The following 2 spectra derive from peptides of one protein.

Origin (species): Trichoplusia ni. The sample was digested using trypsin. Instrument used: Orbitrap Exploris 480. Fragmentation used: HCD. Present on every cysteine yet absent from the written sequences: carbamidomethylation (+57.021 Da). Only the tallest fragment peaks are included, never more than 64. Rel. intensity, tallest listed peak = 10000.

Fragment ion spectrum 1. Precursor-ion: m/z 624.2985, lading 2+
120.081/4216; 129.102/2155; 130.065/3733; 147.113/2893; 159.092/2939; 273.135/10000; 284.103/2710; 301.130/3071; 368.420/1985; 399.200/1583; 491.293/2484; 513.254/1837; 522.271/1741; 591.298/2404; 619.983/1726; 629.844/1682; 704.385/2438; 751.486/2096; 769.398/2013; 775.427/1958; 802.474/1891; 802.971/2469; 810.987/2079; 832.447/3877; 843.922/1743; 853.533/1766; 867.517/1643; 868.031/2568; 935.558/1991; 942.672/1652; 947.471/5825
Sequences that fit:
1. NWDGALDDLTK 99%
Explained peaks:
129.102: y(1)-18
147.113: y(1)
159.092: imm W
273.135: a(2)
284.103: b(2)-17
301.130: b(2)
591.298: y(5)
704.385: y(6)
775.427: y(7)
832.447: y(8)
947.471: y(9)

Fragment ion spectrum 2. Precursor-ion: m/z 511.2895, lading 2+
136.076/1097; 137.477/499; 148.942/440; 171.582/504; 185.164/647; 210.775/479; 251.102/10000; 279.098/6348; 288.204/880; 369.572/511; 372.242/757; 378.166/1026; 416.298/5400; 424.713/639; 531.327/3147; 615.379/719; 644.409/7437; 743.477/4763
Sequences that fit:
1. DYVIDIRK 98%
Explained peaks:
136.076: imm Y
251.102: a(2)
279.098: b(2)
372.242: y(6)^2
378.166: b(3)
416.298: y(3)
531.327: y(4)
644.409: y(5)
743.477: y(6)

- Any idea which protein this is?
  Eukaryotic translation initiation factor 3 subunit E (LOC113502235, A0A7E5WFR3).

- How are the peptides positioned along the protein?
  DYVIDIRK (54-61), NWDGALDDLTK (186-196).

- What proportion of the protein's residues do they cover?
  Covered: 19 of 445 residues = 4%.